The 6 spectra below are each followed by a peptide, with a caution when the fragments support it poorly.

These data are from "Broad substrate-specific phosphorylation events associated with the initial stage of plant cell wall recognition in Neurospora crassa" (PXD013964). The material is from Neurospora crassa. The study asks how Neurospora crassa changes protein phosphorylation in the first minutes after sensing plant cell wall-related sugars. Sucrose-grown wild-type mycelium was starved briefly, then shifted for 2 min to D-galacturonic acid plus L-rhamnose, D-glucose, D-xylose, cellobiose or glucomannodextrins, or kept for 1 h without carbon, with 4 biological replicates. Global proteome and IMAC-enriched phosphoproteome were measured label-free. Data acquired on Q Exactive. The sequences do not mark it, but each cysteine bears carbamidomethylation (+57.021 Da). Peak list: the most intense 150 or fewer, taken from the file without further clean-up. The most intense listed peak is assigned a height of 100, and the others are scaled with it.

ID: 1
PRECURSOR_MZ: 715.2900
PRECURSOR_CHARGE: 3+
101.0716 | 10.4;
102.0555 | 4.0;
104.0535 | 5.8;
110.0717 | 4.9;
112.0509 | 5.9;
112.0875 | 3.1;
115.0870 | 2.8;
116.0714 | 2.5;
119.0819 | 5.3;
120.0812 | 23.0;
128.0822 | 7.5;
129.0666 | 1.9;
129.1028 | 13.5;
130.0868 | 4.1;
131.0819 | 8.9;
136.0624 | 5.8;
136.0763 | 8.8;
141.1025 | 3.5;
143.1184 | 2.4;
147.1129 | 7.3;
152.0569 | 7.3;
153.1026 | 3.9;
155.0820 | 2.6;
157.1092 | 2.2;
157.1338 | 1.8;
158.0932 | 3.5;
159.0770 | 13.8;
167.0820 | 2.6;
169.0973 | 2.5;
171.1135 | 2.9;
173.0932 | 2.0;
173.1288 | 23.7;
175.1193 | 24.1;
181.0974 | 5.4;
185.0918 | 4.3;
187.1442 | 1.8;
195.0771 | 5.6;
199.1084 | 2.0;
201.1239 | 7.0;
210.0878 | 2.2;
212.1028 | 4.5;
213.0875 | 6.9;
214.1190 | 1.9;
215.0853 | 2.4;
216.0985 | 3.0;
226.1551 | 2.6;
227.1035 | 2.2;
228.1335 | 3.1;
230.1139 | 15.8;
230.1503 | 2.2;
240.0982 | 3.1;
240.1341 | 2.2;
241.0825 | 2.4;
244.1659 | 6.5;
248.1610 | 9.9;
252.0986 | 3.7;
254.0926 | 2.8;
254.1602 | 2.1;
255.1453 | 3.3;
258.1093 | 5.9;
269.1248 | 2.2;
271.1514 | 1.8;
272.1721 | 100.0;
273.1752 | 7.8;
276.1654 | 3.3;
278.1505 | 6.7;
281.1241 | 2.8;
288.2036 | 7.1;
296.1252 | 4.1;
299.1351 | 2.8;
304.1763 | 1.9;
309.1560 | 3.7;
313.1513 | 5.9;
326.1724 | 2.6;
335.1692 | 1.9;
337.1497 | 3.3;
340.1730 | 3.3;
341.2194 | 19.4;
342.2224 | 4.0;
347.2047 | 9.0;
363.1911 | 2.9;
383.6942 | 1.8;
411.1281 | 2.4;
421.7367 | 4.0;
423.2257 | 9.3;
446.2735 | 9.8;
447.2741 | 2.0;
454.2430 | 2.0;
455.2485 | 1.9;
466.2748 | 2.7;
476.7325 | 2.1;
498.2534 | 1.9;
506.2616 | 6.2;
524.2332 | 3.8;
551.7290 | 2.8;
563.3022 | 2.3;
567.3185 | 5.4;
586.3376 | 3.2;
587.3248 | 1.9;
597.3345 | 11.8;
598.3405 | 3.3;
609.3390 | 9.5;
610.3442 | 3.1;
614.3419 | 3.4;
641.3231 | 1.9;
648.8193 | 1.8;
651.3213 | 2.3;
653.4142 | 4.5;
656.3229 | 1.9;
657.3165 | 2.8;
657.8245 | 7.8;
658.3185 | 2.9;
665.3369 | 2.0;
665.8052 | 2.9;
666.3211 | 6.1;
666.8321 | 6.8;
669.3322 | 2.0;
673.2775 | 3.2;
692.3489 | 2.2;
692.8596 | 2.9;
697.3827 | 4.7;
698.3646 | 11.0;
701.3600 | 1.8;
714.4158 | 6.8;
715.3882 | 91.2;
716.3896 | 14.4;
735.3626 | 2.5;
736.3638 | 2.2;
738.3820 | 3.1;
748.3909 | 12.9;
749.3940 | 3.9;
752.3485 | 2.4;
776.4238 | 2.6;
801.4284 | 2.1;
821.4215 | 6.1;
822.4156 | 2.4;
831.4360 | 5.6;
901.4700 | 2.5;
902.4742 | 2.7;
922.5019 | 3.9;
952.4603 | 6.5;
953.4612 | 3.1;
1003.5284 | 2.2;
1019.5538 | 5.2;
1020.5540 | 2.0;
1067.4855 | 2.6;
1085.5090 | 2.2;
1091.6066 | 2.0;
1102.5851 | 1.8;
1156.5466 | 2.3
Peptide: SAASQEDNSGFMT(ph)EYVATR
Probability correct: 0.95
Modified residues: phosphorylation on T13
Assigned peaks:
y1: 175.1193
y2: 276.1654
y3: 347.2047
y4: 446.2735
y5: 609.3390
y6: 738.3820
b2: 159.0770
b3: 230.1139
y1-H2O: 157.1092
y1-NH3: 158.0932
y7-H3PO4: 821.4215
y8-H3PO4: 952.4603
y8-H3PO4 2+: 476.7325
y10-H3PO4: 1156.5466
b3-H2O: 212.1028
b4-H2O: 299.1351
a2: 131.0819
imm. Q: 101.0716
imm. E: 102.0555
imm. M: 104.0535
imm. R-NH3: 112.0875
imm. F: 120.0812
imm. Y: 136.0763
y4 isotope: 447.2741
y5 isotope: 610.3442
y7-H3PO4 isotope: 822.4156
y8-H3PO4 isotope: 953.4612

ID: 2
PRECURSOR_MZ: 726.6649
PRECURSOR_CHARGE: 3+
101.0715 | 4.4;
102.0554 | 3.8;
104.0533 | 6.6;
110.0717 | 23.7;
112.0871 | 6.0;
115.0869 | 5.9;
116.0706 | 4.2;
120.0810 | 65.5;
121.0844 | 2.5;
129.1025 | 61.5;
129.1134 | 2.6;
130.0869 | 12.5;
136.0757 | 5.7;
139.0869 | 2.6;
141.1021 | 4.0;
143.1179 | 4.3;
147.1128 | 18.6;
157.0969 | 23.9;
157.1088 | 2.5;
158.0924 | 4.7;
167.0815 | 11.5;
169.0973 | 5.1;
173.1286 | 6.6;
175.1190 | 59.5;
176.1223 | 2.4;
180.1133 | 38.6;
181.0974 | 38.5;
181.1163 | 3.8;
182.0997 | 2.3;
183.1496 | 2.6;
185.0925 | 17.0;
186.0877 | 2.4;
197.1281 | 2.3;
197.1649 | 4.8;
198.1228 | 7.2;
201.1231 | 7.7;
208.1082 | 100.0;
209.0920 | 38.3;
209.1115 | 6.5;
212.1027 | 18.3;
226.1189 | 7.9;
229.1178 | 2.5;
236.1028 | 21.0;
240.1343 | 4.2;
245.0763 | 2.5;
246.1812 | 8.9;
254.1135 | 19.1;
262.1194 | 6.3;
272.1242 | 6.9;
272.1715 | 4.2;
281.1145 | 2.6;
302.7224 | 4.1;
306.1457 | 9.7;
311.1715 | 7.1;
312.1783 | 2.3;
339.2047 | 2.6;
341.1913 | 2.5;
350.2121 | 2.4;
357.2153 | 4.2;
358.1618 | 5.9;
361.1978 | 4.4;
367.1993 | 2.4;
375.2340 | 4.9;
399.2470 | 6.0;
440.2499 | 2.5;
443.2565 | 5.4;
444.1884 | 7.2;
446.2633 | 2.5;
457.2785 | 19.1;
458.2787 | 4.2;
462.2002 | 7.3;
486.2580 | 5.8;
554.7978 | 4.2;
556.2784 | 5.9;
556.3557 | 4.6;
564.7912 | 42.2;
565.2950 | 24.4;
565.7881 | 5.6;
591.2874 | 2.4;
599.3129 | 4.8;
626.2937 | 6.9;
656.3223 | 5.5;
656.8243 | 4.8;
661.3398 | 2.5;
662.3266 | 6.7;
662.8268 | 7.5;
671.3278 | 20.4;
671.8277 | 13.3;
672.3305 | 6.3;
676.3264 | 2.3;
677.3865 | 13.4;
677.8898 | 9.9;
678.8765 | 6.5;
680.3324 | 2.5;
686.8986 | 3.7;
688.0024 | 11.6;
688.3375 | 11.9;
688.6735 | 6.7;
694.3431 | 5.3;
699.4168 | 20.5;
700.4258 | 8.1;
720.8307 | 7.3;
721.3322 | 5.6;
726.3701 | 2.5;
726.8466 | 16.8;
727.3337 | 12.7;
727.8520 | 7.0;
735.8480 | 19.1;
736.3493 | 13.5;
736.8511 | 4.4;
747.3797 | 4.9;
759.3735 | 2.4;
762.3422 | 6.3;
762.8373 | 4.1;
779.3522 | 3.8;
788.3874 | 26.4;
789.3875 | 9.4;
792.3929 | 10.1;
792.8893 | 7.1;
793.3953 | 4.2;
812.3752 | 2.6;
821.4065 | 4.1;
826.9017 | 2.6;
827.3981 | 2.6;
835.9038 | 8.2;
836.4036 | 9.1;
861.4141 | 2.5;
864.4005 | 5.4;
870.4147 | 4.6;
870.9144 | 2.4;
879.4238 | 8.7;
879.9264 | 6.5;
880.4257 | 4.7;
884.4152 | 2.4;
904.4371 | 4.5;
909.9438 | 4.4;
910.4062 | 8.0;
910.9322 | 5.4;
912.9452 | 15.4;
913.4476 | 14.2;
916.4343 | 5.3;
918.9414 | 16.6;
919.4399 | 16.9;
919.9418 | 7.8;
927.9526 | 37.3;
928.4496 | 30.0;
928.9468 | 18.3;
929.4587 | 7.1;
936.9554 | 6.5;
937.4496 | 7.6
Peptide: QPPSSIEGSS(ph)PSRPTMFHR
Probability correct: 0.85
Not ruled out: QPPSSIEGS(ph)SPSRPTMFHR (0.15)
Localization is not certain.
Modified residues: phosphorylation on S10
Assigned peaks, taking the likeliest candidate:
y1: 175.1190
y6: 788.3874
y9 2+: 564.7912
b2: 226.1189
y1-H2O: 157.1088
y1-NH3: 158.0924
y9-NH3 2+: 556.2784
y10-H3PO4 2+: 599.3129
y12-H3PO4 2+: 671.3278
y13-H3PO4 2+: 735.8480
y14-H3PO4 2+: 792.3929
y15-H3PO4 2+: 835.9038
y16-H3PO4 2+: 879.4238
y17-H3PO4 2+: 927.9526
b2-H2O: 208.1082
b2-NH3: 209.0920
b3-NH3: 306.1457
b8-NH3: 779.3522
a1: 101.0715
a2: 198.1228
internal PS-CO: 157.0969
internal PS-H2O: 167.0815
internal SI-CO: 173.1286
internal PS: 185.0925
internal SI: 201.1231
internal PSS-H2O: 254.1135
internal PSS: 272.1242
internal PSR: 341.1913
imm. E: 102.0554
imm. M: 104.0533
imm. H: 110.0717
imm. R-NH3: 112.0871
imm. F: 120.0810
imm. R: 129.1134
imm. F isotope: 121.0844
y1 isotope: 176.1223
b2-H2O isotope: 209.1115
y9 2+ isotope: 565.2950
y9 2+ 2nd isotope: 565.7881
y12-H3PO4 2+ isotope: 671.8277
y12-H3PO4 2+ 2nd isotope: 672.3305
y13-H3PO4 2+ isotope: 736.3493
y13-H3PO4 2+ 2nd isotope: 736.8511
y6 isotope: 789.3875
y14-H3PO4 2+ isotope: 792.8893
y14-H3PO4 2+ 2nd isotope: 793.3953
y15-H3PO4 2+ isotope: 836.4036
y16-H3PO4 2+ isotope: 879.9264
y16-H3PO4 2+ 2nd isotope: 880.4257
y17-H3PO4 2+ isotope: 928.4496
y17-H3PO4 2+ 2nd isotope: 928.9468
y17-H3PO4 2+ 3rd isotope: 929.4587

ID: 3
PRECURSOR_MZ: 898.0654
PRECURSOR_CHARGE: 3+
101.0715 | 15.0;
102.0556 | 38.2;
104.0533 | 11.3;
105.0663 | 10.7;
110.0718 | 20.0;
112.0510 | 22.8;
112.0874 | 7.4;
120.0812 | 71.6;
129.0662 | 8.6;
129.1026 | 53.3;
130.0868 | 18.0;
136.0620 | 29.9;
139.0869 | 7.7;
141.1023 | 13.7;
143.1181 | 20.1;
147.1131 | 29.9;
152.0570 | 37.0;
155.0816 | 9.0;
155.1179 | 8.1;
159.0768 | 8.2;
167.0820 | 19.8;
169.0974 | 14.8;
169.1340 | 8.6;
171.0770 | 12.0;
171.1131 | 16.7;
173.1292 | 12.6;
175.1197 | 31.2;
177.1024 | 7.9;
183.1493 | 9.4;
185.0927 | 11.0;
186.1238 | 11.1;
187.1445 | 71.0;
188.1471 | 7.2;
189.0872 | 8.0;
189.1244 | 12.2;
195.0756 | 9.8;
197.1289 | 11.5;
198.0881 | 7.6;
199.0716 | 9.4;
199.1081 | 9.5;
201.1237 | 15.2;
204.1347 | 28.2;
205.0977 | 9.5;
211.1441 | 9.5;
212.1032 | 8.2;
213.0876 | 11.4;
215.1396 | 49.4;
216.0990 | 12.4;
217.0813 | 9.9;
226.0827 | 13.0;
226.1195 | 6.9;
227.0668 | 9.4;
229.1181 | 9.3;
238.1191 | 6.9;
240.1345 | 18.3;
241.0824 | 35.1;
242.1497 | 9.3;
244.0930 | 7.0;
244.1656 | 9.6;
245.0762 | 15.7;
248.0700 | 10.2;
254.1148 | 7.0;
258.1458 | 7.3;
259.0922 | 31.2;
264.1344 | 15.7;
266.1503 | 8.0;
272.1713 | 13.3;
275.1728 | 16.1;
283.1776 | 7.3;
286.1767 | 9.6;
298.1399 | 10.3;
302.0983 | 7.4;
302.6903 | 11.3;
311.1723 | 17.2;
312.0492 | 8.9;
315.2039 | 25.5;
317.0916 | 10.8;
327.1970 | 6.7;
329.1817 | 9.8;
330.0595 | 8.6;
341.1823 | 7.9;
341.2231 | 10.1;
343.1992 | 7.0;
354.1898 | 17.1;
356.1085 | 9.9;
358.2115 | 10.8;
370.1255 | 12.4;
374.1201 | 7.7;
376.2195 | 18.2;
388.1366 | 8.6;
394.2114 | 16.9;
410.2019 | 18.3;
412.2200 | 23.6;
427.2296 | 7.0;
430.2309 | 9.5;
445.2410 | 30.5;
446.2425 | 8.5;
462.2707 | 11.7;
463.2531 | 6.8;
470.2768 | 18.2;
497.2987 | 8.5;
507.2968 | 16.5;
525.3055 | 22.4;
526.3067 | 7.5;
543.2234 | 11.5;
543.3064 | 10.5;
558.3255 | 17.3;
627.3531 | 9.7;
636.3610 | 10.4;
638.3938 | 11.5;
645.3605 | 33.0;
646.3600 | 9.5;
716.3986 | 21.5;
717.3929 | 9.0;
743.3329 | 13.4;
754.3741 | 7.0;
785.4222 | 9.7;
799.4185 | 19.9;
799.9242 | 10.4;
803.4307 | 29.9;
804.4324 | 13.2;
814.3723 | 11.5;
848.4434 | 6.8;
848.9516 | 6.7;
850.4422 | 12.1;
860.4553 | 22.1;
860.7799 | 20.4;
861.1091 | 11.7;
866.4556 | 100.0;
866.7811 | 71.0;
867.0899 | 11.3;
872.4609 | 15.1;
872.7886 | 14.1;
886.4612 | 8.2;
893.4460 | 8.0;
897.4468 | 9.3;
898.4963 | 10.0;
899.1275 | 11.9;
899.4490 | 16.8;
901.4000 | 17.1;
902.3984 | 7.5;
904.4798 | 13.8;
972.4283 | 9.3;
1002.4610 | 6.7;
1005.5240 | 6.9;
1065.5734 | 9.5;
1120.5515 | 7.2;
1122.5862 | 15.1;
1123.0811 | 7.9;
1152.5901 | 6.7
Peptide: unidentified

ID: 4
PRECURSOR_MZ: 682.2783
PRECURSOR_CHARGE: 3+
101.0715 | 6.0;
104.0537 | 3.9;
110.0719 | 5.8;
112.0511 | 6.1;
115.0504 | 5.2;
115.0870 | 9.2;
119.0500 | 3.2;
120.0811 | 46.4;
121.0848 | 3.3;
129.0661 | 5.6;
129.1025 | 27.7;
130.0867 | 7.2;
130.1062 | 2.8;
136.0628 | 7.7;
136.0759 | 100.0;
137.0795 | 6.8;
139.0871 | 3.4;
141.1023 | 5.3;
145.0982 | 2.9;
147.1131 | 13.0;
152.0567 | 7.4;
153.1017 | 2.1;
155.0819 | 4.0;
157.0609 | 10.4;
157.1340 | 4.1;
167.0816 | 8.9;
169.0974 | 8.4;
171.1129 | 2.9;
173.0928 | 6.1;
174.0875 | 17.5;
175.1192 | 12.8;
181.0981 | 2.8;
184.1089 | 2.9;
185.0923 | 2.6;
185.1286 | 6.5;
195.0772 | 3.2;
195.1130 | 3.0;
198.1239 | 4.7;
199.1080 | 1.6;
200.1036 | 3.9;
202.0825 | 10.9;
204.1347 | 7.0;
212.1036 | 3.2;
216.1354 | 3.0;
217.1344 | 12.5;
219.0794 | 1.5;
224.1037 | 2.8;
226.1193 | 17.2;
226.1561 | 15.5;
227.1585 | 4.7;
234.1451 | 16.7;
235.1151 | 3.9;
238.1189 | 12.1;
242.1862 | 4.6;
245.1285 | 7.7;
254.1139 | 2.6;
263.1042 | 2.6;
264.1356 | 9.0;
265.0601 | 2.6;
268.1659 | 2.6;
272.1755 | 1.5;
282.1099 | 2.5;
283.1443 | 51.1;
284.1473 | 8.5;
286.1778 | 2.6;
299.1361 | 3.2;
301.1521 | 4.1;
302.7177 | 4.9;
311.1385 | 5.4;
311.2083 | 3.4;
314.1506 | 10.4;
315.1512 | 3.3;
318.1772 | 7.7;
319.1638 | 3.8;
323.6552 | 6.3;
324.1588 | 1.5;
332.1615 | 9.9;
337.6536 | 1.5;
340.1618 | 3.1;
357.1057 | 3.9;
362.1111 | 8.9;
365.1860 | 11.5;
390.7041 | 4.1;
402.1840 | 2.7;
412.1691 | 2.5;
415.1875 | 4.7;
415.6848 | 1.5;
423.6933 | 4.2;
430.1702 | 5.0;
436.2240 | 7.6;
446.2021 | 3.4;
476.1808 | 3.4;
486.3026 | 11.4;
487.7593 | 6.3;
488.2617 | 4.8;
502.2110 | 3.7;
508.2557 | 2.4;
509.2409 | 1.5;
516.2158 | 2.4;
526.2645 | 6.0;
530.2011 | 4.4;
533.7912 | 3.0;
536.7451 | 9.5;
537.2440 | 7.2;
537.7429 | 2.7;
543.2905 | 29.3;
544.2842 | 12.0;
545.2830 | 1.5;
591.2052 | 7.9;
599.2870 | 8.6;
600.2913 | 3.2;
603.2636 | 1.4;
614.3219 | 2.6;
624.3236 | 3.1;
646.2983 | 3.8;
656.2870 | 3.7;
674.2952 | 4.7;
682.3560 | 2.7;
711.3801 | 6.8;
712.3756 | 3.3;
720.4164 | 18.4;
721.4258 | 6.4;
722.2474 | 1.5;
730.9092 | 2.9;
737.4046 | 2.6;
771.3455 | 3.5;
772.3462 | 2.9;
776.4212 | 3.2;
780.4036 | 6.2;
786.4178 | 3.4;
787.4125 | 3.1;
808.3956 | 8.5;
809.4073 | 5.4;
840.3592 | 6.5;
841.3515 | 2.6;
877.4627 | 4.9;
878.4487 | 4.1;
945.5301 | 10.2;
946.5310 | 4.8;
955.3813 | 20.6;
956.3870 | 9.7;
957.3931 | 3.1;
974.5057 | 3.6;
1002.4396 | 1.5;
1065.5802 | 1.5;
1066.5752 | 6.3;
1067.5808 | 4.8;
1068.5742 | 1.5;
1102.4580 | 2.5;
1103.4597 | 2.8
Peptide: no reliable match

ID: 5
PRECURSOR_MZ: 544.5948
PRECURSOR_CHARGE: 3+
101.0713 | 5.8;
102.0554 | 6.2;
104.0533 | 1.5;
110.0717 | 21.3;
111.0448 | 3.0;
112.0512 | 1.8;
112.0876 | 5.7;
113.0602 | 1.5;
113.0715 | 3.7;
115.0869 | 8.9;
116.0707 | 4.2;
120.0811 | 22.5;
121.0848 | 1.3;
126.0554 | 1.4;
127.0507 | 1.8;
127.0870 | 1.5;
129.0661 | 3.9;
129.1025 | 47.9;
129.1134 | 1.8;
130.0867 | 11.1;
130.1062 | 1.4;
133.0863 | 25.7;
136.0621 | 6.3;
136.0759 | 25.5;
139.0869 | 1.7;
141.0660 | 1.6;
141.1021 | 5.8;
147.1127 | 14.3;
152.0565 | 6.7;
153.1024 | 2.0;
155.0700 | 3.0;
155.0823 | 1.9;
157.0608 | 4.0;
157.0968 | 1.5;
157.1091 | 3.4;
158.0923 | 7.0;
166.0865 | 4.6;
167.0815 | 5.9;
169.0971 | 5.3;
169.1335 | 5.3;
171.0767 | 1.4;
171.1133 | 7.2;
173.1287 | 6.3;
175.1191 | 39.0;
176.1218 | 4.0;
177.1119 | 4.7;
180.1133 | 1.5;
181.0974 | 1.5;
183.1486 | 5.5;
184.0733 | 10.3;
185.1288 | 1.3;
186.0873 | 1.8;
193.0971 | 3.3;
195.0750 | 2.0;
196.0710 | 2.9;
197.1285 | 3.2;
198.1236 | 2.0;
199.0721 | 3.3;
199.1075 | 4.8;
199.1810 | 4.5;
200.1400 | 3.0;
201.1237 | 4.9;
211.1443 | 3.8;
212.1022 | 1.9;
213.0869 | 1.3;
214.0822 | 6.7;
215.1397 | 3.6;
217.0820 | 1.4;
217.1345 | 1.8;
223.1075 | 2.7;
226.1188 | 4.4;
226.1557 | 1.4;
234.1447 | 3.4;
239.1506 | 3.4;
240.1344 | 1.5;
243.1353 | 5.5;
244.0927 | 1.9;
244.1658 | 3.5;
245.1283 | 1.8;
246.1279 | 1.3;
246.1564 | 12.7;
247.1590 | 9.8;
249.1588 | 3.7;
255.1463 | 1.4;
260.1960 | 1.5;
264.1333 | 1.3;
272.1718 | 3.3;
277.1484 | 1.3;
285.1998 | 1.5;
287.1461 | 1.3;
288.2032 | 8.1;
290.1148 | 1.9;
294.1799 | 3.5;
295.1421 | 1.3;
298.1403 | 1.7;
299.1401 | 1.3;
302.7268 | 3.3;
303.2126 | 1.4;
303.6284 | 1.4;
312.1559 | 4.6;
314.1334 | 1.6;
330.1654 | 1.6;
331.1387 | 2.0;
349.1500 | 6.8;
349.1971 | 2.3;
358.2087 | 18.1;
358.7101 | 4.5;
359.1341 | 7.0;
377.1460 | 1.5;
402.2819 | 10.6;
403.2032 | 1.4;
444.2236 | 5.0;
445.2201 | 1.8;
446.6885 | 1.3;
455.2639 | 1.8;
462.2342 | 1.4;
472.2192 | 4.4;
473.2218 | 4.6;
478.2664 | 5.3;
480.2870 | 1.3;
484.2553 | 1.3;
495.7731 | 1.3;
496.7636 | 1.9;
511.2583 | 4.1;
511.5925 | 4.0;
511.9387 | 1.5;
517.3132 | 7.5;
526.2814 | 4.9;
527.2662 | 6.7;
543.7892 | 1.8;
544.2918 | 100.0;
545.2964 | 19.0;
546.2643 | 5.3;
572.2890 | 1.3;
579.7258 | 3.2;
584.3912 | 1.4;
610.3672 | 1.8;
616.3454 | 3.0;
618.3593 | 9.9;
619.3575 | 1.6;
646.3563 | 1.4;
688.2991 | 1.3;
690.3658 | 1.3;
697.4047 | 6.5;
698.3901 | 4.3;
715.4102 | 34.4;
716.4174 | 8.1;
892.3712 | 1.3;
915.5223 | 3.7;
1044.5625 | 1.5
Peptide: S(ph)SGYIESLPTDVKR
Probability correct: 0.55
Not ruled out: SS(ph)GYIESLPTDVKR (0.40)
Localization is not certain.
Assigned peaks, taking the likeliest candidate:
y1: 175.1191
y2: 303.2126
y3: 402.2819
y4: 517.3132
y5: 618.3593
y6: 715.4102
y6 2+: 358.2087
y8: 915.5223
y9: 1044.5625
y1-H2O: 157.1091
y1-NH3: 158.0923
y2-H2O: 285.1998
y6-H2O: 697.4047
y6-NH3: 698.3901
b2-H3PO4: 157.0608
b3-H3PO4: 214.0822
b4-H3PO4: 377.1460
precursor-H3PO4 3+: 511.9387
internal IES-H2O: 312.1559
internal PTD: 314.1334
internal IES: 330.1654
imm. E: 102.0554
imm. R-NH3: 112.0876
imm. R: 129.1134
imm. Y: 136.0759
y1 isotope: 176.1218
y6 2+ isotope: 358.7101
y5 isotope: 619.3575
y6 isotope: 716.4174

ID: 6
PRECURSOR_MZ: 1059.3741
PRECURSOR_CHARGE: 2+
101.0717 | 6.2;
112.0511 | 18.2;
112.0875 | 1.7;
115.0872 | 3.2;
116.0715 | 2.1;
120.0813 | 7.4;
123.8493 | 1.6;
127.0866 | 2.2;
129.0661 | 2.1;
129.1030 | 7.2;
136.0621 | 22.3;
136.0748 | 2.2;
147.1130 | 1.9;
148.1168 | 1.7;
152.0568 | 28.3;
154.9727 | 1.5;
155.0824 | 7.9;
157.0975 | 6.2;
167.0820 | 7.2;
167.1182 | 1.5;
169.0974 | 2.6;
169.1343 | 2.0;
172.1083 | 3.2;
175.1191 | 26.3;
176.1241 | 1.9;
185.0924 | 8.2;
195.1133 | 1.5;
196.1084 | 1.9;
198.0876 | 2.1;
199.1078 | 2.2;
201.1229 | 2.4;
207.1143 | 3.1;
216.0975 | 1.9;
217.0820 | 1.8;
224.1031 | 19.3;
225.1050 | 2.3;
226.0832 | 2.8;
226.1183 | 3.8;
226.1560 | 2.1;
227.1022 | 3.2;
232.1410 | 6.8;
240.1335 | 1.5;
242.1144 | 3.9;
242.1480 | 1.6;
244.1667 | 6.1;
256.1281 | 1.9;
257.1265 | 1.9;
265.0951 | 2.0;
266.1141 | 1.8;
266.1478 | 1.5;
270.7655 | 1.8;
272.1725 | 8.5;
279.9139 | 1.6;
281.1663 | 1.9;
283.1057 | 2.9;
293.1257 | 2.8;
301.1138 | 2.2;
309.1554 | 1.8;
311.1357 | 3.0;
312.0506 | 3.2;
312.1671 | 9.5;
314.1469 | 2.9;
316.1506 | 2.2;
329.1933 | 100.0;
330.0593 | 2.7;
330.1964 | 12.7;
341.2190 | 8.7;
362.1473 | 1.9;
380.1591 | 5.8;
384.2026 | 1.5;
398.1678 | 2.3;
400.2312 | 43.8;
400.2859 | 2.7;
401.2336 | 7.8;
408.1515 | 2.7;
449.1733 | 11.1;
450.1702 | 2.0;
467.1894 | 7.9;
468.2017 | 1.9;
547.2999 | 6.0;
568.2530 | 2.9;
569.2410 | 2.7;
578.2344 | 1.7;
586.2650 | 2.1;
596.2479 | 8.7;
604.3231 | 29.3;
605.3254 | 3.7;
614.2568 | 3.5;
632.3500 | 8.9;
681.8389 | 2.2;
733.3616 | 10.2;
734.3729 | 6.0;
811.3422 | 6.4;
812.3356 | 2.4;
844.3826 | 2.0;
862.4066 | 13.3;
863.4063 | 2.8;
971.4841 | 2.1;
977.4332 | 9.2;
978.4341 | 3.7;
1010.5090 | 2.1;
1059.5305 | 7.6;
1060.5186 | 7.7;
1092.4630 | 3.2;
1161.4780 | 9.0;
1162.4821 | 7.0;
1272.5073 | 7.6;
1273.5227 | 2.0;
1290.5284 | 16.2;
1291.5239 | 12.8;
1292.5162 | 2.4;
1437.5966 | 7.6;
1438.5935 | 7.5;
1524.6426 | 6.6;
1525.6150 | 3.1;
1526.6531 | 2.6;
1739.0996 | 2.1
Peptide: SS(ph)SGPSFES(ph)DDEEGFAPGR
Probability correct: 0.35
Not ruled out: SSS(ph)GPSFES(ph)DDEEGFAPGR (0.35); S(ph)SSGPSFES(ph)DDEEGFAPGR (0.25)
Localization is not certain.
Assigned peaks, taking the likeliest candidate:
y1: 175.1191
y2: 232.1410
y3: 329.1933
y4: 400.2312
y5: 547.2999
y6: 604.3231
y7: 733.3616
y8: 862.4066
y9: 977.4332
y10: 1092.4630
y3-NH3: 312.1671
y11-H3PO4: 1161.4780
y12-H3PO4: 1290.5284
y13-H3PO4: 1437.5966
y15-H3PO4 2+: 811.3422
b4-H3PO4: 301.1138
b5-H3PO4: 398.1678
internal GP-CO: 127.0866
internal GP: 155.0824
internal PS-CO: 157.0975
internal PS-H2O: 167.0820
internal AP: 169.0974
internal PS: 185.0924
internal SGP-H2O: 224.1031
internal APG: 226.1183
internal SGP: 242.1144
imm. R-NH3: 112.0875
imm. F: 120.0813
y1 isotope: 176.1241
internal SGP-H2O isotope: 225.1050
y3 isotope: 330.1964
y4 isotope: 401.2336
y6 isotope: 605.3254
y7 isotope: 734.3729
y8 isotope: 863.4063
y9 isotope: 978.4341
y11-H3PO4 isotope: 1162.4821
y12-H3PO4 isotope: 1291.5239
y12-H3PO4 2nd isotope: 1292.5162
y13-H3PO4 isotope: 1438.5935